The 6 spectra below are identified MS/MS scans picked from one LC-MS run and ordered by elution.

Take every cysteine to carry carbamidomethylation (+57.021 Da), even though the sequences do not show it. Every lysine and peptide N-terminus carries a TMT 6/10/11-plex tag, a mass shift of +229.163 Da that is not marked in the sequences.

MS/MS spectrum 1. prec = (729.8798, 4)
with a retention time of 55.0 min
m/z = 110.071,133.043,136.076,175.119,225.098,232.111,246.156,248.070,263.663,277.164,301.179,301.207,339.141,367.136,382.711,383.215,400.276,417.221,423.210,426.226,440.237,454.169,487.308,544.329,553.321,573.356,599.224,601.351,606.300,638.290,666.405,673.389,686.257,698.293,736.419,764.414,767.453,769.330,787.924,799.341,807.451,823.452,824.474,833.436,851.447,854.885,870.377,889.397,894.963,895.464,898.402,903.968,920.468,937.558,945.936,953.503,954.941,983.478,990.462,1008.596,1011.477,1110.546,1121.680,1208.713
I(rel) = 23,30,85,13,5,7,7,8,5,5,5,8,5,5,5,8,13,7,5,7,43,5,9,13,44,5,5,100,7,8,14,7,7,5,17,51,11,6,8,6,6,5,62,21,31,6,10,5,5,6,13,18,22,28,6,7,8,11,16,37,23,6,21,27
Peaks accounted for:
* 175.119 = y1
* 246.156 = y2
* 383.215 = y3
* 440.237 = y4
* 553.321 = y5
* 277.164 = y5 2+
* 666.405 = y6
* 767.453 = y7
* 824.474 = y8
* 937.558 = y9
* 1008.596 = y10
* 1121.680 = y11
* 1208.713 = y12
* 673.389 = y13 2+
* 787.924 = y16 2+
* 903.968 = y18 2+
* 953.503 = y19 2+
* 301.207 = b1
* 400.276 = b2
* 487.308 = b3
* 544.329 = b4
* 601.351 = b5
* 764.414 = b6
* 851.447 = b7
* 1011.477 = b8
* 1110.546 = b9
* 854.885 = b15 2+
* 898.402 = b16 2+
* 954.941 = b17 2+
* 990.462 = b18 2+
* 423.210 = y4-NH3
* 807.451 = y8-NH3
* 894.963 = y18-H2O 2+
* 833.436 = b7-H2O
* 889.397 = b16-H2O 2+
* 945.936 = b17-H2O 2+
* 573.356 = a5
* 736.419 = a6
* 823.452 = a7
* 983.478 = a8
* 225.098 = internal HS
* 248.070 = internal SC
* 367.136 = internal GGDH
* 110.071 = immonium H
* 133.043 = immonium C(cam)
* 136.076 = immonium Y
* 895.464 = y18-H2O 2+ M+1
Peptide: AVSGGYSCVTMGGDHSLAIGTIIGHAR, confident
Formula: C121[13C]4H203N36[15N]O39S2

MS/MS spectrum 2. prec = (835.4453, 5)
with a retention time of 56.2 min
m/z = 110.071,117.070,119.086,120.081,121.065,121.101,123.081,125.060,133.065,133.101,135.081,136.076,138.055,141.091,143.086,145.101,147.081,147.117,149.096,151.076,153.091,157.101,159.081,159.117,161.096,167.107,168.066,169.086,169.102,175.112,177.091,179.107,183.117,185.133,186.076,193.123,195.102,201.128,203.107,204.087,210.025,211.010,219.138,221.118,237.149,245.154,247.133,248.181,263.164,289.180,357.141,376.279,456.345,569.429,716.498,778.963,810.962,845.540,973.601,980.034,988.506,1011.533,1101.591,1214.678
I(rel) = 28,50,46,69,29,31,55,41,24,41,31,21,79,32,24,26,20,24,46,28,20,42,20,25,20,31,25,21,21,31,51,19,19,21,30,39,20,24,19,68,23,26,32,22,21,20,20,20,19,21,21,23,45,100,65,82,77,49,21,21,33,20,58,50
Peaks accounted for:
* 376.279 = y1
* 810.962 = y10 2+
* 1011.533 = y14 2+
* 456.345 = b2
* 569.429 = b3
* 716.498 = b4
* 845.540 = b5
* 973.601 = b6
* 778.963 = y10-CH4SO 2+
* 110.071 = immonium H
* 120.081 = immonium F
Peptide: IIIFEQENFQGHSHELSGPCPNLKETGM(+15.99)EK, probable
Formula: C175[13C]12H293N44[15N]3O56S2

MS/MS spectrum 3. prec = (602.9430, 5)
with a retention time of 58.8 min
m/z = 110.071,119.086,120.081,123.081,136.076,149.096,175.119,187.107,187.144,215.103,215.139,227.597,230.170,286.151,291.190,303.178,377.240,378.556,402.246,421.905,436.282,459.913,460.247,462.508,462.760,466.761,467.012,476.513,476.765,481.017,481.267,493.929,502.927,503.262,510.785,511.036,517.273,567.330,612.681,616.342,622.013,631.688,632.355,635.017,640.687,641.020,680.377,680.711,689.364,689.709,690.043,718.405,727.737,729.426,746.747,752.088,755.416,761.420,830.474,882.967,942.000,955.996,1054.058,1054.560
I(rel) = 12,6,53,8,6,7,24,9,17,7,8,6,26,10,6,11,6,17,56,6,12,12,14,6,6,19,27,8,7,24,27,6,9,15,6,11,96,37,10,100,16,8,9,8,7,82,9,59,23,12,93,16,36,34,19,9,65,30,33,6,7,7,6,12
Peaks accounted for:
* 175.119 = y1
* 303.178 = y2
* 402.246 = y3
* 517.273 = y4
* 616.342 = y5
* 729.426 = y6
* 830.474 = y7
* 377.240 = b1
* 436.282 = b3 2+
* 291.190 = b3 3+
* 567.330 = b5 2+
* 378.556 = b5 3+
* 689.364 = b7 2+
* 459.913 = b7 3+
* 502.927 = b8 3+
* 622.013 = b9 3+
* 641.020 = b10 3+
* 690.043 = b11 3+
* 727.737 = b12 3+
* 761.420 = b13 3+
* 286.151 = y2-NH3
* 187.107 = internal VD-CO
* 187.144 = internal IT-CO
* 215.103 = internal VD
* 215.139 = internal IT
* 110.071 = immonium H
* 120.081 = immonium F
* 230.170 = cleaved tag
* 460.247 = b7 3+ M+1
* 503.262 = b8 3+ M+1
Peptide: FHKFDEDEKGFITIVDVQR, confident
Formula: C130[13C]12H219N30[15N]3O38

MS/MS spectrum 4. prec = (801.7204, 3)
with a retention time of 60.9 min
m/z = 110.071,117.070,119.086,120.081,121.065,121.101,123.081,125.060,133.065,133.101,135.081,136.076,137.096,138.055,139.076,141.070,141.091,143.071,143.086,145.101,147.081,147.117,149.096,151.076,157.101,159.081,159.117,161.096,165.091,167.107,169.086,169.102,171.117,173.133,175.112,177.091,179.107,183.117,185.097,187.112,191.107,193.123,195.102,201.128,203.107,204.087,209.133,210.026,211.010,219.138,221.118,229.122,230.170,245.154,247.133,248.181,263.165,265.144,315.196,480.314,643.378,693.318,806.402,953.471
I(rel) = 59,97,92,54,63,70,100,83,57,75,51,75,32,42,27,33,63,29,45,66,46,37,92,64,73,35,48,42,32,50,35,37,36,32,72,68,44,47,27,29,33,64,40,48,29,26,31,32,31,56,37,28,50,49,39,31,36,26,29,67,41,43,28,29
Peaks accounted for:
* 693.318 = y5
* 806.402 = y6
* 953.471 = y7
* 480.314 = b2
* 643.378 = b3
* 110.071 = immonium H
* 120.081 = immonium F
* 136.076 = immonium Y
* 230.170 = cleaved tag
Peptide: LHYFCEQDGAFLCVVCR, probable
Formula: C103[13C]4H160N27[15N]O29S3

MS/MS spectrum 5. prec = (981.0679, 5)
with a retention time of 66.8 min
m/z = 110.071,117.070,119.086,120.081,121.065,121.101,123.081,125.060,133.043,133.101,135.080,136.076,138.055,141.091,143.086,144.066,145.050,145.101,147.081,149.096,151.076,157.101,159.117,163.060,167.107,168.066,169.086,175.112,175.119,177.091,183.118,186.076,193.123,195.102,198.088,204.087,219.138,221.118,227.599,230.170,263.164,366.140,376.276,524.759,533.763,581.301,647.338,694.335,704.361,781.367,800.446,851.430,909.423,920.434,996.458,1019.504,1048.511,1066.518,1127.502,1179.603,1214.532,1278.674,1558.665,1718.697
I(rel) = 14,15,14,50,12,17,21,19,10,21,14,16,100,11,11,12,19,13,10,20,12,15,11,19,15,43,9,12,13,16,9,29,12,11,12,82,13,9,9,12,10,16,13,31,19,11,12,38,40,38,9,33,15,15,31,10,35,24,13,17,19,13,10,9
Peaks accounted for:
* 175.119 = y1
* 694.335 = y5
* 781.367 = y6
* 909.423 = y7
* 996.458 = y8
* 1127.502 = y9
* 1214.532 = y10
* 1558.665 = y14
* 1718.697 = y15
* 647.338 = b4
* 704.361 = b5
* 851.430 = b6
* 1066.518 = b8
* 1179.603 = b9
* 1278.674 = b10
* 1048.511 = b8-H2O
* 120.081 = immonium F
* 133.043 = immonium C(cam)
* 136.076 = immonium Y
* 230.170 = cleaved tag
Peptide: LCGSGFQSIVSGCQEICSKDAEVVLCGGTESMSQSPYCVR, probable
Formula: C197[13C]8H332N54[15N]2O70S6

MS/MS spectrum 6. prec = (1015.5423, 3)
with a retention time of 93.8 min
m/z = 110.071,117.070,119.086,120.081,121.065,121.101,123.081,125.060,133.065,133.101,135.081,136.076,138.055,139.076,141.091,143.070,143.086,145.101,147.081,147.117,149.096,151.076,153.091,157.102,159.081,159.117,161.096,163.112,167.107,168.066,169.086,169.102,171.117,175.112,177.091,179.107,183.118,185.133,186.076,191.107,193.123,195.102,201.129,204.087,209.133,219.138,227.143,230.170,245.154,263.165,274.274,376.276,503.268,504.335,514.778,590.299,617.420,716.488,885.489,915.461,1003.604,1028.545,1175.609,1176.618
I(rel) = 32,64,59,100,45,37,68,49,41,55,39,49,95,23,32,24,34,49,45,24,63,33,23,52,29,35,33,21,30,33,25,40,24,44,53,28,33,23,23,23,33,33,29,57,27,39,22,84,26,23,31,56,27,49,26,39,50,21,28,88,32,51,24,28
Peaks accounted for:
* 376.276 = y1
* 504.335 = y2
* 617.420 = y3
* 716.488 = y4
* 1003.604 = y7
* 503.268 = b3
* 590.299 = b4
* 915.461 = b7
* 1028.545 = b8
* 1175.609 = b9
* 120.081 = immonium F
* 136.076 = immonium Y
* 230.170 = cleaved tag
* 1176.618 = b9 M+1
Peptide: ASDSPIDLFYGDFVGDISEAVIQK, probable
Formula: C133[13C]8H216N28[15N]2O44

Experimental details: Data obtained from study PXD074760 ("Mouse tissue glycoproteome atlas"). The origin of the sample is Mus musculus. Enzyme: trypsin. Run on Orbitrap Exploris 240, fragmented with HCD.